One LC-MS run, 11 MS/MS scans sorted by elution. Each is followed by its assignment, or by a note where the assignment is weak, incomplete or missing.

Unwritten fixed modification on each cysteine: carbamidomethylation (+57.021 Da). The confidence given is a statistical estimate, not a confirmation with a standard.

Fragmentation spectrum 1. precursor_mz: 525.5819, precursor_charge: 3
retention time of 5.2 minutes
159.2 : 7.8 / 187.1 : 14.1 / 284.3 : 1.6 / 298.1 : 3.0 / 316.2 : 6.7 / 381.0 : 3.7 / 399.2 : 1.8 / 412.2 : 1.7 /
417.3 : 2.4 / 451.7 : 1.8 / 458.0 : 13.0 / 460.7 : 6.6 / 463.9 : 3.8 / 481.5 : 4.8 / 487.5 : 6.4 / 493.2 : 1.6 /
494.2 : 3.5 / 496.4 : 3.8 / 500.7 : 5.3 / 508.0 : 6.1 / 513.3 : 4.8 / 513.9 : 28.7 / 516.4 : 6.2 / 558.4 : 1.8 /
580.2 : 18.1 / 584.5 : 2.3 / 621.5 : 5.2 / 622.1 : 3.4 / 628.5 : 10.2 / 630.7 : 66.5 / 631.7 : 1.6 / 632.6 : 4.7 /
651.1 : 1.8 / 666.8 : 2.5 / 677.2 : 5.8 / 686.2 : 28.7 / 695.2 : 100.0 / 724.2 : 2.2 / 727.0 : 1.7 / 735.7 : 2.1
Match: DAETDGPEKGDQKGK, 99%
Formula: C63H103N19O28 | Precursor mass error: +1.2 ppm | Source protein: Pumilio homolog 2 (PUM2, Q8TB72) | Location: 120-134 | Residues the ladder does not order: D1-A2, D5-K9, G10-K15
Fragment matches: y6 at 632.6, y11 2+ at 580.2, y12 2+ at 630.7, y13 2+ at 695.2, b2 at 187.1, b3 at 316.2, b4 at 417.3, b3-H2O at 298.1, a2 at 159.2, b13 3+ or y13-H2O 3+ at 458.0

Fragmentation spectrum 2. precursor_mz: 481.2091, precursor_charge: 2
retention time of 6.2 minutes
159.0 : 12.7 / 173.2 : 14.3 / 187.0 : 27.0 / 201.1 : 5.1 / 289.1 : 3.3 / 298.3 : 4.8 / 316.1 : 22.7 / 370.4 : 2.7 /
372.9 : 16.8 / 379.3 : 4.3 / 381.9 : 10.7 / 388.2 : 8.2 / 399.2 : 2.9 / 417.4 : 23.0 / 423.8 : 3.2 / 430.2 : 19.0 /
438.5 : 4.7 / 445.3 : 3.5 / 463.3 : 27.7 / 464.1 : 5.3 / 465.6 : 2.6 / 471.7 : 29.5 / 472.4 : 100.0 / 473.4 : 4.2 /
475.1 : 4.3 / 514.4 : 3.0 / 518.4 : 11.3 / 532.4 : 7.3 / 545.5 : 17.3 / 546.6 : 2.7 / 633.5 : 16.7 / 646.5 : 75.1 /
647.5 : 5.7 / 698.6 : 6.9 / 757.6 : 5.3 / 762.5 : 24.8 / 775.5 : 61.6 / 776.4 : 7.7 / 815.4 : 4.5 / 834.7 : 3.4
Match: DAETDGPEK, 99%
Formula: C38H60N10O19 | Precursor mass error: +0.0 ppm | Source protein: Pumilio homolog 2 (PUM2, Q8TB72) | Location: 120-128 | Residues the ladder does not order: G6-E8
Fragment matches: y4 at 430.2, y5 at 545.5, y6 at 646.5, y7 at 775.5, y7 2+ at 388.2, y8 2+ at 423.8, b2 at 187.0, b3 at 316.1, b4 at 417.4, b5 at 532.4, b8 at 815.4, b3-H2O at 298.3, b4-H2O at 399.2, b5-H2O at 514.4, a2 at 159.0, p-H2O 2+ at 472.4, y5 isotope at 546.6, y6 isotope at 647.5, y7 isotope at 776.4

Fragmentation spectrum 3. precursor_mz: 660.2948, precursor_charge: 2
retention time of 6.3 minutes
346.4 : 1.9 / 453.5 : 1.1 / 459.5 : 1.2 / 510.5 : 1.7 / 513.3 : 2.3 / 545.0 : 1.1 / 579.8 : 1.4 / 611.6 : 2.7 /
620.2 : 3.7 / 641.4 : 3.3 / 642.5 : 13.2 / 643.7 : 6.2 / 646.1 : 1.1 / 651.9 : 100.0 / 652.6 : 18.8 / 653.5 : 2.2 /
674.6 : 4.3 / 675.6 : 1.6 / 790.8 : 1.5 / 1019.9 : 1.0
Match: QGDDDDSKINGR, 90%
Formula: C50H82N18O24 | Precursor mass error: +0.1 ppm | Source protein: Pumilio homolog 2 (PUM2, Q8TB72) | Location: 148-159 | Residues the ladder does not order: Q1-D6, S7-K8, N10-R12
Fragment matches: y3 at 346.4, y4 at 459.5, y6 at 674.6, b5-H2O at 513.3, y6 isotope at 675.6

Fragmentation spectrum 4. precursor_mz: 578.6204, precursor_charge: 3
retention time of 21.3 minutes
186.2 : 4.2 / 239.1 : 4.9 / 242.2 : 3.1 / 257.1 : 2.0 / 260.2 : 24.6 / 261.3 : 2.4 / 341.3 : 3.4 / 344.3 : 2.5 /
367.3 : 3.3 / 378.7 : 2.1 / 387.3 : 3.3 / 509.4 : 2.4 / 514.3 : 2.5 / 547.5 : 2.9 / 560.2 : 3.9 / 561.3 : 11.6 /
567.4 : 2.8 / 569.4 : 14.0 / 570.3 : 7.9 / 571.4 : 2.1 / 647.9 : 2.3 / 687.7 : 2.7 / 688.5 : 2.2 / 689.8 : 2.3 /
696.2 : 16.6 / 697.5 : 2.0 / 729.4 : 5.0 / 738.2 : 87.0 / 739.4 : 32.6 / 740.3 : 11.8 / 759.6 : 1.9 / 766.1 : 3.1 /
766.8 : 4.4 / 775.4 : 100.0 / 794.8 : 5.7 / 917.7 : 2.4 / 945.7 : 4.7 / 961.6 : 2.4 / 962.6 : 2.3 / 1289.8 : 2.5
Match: GKASPFEEDQNRDLK, 99%
Formula: C73H116N22O27 | Precursor mass error: +0.8 ppm | Source protein: Pumilio homolog 2 (PUM2, Q8TB72) | Location: 133-147 | Residues the ladder does not order: G1-K2, P5-E7, E8-D9, Q10-D13, L14-K15
Fragment matches: y2 at 260.2, y6 2+ at 387.3, y8 2+ at 509.4, y11 2+ at 696.2, b2 at 186.2, b3 at 257.1, b4 at 344.3, b9 at 961.6, b13 2+ at 738.2, y2-H2O at 242.2, y4-NH3 at 514.3, y13-H2O 2+ at 766.1, b3-H2O at 239.1

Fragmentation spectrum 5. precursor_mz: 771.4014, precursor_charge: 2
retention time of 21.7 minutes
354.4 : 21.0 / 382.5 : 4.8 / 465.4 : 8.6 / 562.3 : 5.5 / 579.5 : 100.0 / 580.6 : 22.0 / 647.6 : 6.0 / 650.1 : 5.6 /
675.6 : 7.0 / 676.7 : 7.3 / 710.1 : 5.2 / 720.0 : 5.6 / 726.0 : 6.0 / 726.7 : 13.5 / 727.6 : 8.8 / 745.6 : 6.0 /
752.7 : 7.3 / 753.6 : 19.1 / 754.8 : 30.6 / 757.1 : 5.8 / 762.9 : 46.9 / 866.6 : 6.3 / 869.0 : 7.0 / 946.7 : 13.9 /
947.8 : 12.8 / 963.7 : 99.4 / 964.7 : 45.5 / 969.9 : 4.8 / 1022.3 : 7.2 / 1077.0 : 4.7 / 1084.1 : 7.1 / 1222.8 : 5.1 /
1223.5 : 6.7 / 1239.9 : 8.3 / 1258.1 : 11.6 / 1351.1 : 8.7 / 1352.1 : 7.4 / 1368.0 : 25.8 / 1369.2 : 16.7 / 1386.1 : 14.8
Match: RESLSTSSDLYKR, 98%
Formula: C64H108N20O24 | Precursor mass error: +2.4 ppm | Source protein: Pumilio homolog 2 (PUM2, Q8TB72) | Location: 585-597 | Residues the ladder does not order: E2-S5, T6-D9
Fragment matches: y4 at 579.5, y8 at 969.9, y12 at 1386.1, b9 at 963.7, b10 at 1077.0, b11 at 1239.9, b12 at 1368.0, y5-H2O at 676.7, y6-H2O 2+ at 382.5, b9-NH3 at 946.7, b11-NH3 at 1222.8, b12-NH3 at 1351.1, y4 isotope at 580.6, b9 isotope at 964.7, b12-NH3 isotope at 1352.1, b12 isotope at 1369.2

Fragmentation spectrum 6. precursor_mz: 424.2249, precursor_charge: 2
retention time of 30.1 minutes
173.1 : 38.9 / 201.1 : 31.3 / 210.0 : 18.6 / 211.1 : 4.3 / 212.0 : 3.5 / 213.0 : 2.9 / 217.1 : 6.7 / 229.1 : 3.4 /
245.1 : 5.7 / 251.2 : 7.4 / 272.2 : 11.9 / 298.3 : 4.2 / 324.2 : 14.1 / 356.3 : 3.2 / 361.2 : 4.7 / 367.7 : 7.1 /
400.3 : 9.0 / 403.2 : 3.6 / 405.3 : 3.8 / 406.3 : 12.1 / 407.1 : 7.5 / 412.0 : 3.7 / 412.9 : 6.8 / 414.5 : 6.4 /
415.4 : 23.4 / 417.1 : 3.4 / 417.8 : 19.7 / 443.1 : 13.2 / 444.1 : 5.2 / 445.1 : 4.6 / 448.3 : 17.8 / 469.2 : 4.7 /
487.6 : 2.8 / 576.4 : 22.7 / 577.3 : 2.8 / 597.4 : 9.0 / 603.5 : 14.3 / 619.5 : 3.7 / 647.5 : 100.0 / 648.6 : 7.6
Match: SLAQSWR, 95%
Formula: C37H58N12O11 | Precursor mass error: +0.5 ppm | Source protein: Regulatory-associated protein of mTOR (RPTOR, Q8N122) | Location: 44-50 | Residues the ladder does not order: S1-L2, W6-R7
Fragment matches: y2 at 361.2, y3 at 448.3, y4 at 576.4, y5 at 647.5, y5 2+ at 324.2, b2 at 201.1, b3 at 272.2, b4 at 400.3, a2 at 173.1, p-H2O 2+ at 415.4, y4 isotope at 577.3, y5 isotope at 648.6

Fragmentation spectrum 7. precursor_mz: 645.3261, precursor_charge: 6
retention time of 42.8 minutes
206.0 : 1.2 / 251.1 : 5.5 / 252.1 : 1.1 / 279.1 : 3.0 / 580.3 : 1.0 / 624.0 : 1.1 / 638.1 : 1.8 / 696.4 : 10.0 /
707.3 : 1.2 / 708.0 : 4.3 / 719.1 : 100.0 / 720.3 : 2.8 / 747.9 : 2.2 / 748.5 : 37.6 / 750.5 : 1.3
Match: MFGGPGTASRPSSSRSYVTTSTRTYSLGSALRPSTSR, 60%
Fragment matches: y14 2+ at 748.5, b2 at 279.1, b8 at 719.1, a2 at 251.1, b8 isotope at 720.3

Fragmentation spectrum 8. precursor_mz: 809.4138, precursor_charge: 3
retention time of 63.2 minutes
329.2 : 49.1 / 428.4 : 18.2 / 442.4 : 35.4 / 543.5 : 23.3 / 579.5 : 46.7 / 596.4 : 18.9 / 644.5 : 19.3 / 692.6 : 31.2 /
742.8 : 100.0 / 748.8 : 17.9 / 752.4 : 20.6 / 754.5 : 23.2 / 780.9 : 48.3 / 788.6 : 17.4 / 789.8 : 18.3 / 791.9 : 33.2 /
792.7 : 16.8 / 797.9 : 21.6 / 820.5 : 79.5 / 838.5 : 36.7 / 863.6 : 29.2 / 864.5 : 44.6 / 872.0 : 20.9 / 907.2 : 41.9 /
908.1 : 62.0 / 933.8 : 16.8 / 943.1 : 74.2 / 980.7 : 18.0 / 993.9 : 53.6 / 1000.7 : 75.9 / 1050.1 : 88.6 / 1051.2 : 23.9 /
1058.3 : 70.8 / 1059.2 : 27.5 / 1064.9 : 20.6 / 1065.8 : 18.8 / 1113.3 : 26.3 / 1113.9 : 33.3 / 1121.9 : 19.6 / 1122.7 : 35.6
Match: SPQDDASSPHLQVMLQIHLPGR, 99%
Formula: C104H168N32O33S | Precursor mass error: +1.0 ppm | Source protein: Retrotransposon-derived protein PEG10 (PEG10, Q86TG7) | Location: 339-360 | Residues the ladder does not order: Q3-D4, P9-V13, P20-R22
Fragment matches: y3 at 329.2, y4 at 442.4, y5 at 579.5, y6 at 692.6, y7 at 820.5, y8 at 933.8, y9 at 1064.9, y15 2+ at 863.6, y16 2+ at 907.2, y20 2+ at 1121.9, y21 3+ at 780.9, b4 at 428.4, b5 at 543.5, b8 at 788.6, b6-H2O at 596.4

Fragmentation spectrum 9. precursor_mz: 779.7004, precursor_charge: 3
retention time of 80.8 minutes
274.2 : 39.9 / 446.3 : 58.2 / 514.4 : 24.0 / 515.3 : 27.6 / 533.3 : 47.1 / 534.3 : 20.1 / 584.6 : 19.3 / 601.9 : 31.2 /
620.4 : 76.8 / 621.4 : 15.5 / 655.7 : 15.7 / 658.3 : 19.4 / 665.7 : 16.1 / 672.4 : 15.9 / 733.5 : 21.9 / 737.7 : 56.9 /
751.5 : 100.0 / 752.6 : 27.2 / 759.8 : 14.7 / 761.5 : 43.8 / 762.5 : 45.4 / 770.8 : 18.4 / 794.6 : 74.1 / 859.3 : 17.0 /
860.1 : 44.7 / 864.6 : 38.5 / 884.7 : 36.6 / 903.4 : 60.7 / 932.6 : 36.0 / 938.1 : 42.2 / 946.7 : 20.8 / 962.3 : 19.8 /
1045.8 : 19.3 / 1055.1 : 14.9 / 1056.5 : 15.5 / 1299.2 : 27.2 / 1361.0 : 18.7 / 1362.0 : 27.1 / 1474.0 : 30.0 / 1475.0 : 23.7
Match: GAGMVVDWEQETGLLMSSGDVR, 90%
Formula: C98H157N27O35S2 | Precursor mass error: +0.7 ppm | Source protein: Regulatory-associated protein of mTOR (RPTOR, Q8N122) | Location: 1124-1145 | Residues the ladder does not order: G1-V6, D7-W8, E9-E11, T12-L14, G19-D20, V21-R22
Fragment matches: y2 at 274.2, y4 at 446.3, y5 at 533.3, y6 at 620.4, y7 at 751.5, y8 at 864.6, y14 2+ at 761.5, b6 at 515.3, b11 2+ at 601.9, b14 at 1474.0, b14 2+ at 737.7, b16 2+ at 859.3, b17 2+ at 903.4, b18 2+ at 946.7, b10-NH3 at 1056.5, y5 isotope at 534.3, y6 isotope at 621.4, y7 isotope at 752.6, b14 isotope at 1475.0

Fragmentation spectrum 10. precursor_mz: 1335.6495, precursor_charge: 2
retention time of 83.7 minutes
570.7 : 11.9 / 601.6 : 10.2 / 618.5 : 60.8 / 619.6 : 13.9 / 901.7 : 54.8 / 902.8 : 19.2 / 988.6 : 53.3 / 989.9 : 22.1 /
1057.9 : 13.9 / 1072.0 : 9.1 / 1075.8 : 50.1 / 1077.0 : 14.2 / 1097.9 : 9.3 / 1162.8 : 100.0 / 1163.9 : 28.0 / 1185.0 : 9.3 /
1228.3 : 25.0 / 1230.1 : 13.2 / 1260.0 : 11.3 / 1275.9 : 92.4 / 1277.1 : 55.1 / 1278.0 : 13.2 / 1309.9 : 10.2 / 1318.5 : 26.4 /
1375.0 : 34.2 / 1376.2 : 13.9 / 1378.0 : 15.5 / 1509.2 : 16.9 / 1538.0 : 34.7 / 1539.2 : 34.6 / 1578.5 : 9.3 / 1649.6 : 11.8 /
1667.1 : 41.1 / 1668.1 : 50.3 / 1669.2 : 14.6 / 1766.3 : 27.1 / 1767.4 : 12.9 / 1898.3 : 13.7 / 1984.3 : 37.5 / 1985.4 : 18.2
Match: SESGGLGVSMVEYVLSSSPADKLDSR, 90%
Formula: C112H184N30O43S | Precursor mass error: -0.4 ppm | Source protein: Pumilio homolog 2 (PUM2, Q8TB72) | Location: 85-110 | Residues the ladder does not order: S1-V8, S9-M10, P19-D21, K22-R26
Fragment matches: y5 at 618.5, y8 at 901.7, y9 at 988.6, y10 at 1075.8, y11 at 1162.8, y12 at 1275.9, y13 at 1375.0, y14 at 1538.0, y15 at 1667.1, y16 at 1766.3, y18 at 1984.3, y5-NH3 at 601.6, y10-H2O at 1057.9, b7-H2O at 570.7, b14-H2O at 1378.0, y5 isotope at 619.6, y8 isotope at 902.8, y11 isotope at 1163.9, y12 isotope at 1277.1, y15 isotope at 1668.1, y16 isotope at 1767.4, y18 isotope at 1985.4

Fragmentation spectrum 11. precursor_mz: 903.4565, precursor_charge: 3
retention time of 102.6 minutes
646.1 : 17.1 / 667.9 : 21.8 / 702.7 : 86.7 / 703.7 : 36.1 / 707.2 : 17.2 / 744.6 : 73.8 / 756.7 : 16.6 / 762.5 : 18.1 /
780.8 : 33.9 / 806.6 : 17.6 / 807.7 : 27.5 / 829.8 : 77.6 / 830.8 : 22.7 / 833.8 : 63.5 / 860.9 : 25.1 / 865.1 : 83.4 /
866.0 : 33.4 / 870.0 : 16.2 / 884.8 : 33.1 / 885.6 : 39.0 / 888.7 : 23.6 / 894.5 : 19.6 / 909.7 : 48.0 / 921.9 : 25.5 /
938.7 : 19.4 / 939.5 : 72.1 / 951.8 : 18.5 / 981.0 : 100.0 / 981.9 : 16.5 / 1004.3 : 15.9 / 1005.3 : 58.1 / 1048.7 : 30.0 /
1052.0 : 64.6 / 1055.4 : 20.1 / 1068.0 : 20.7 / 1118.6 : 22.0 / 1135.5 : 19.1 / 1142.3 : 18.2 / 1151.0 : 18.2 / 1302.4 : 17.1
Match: TGCVDLTITNLLEGAVAFMPEDITK, 90%
Formula: C118H194N28O40S2 | Precursor mass error: +1.0 ppm | Source protein: Lipid droplet-regulating VLDL assembly factor AUP1 (AUP1, Q9Y679) | Location: 323-347 | Residues the ladder does not order: T1-I8, T9-G14, P20-K25
Fragment matches: y6 at 702.7, y7 at 833.8, y8 at 981.0, y9 at 1052.0, y10 at 1151.0, b8 at 860.9, b14 2+ at 744.6, b16 2+ at 829.8, b17 2+ at 865.1, b19 2+ at 1004.3, b13-H2O 2+ at 707.2, y6 isotope at 703.7

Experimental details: Sample: Homo sapiens. The study looks for proteins, especially RNA degradation factors, that bind to the human Pumilio proteins PUM1 and PUM2. FLAG-tagged Pumilio proteins were immunoprecipitated from human cells and the co-purifying proteins were identified by mass spectrometry. FLAG immunoprecipitation of FLAG-tagged PUM1/PUM2 from human cells; proteomic analysis on an LTQ Orbitrap XL. Experimental condition: extract: FLAG immunoprecipitate. Enzyme used for proteolysis: trypsin. Spectra were acquired on LTQ Orbitrap XL. Fragments were measured at unit resolution, so match them within 0.5 m/z.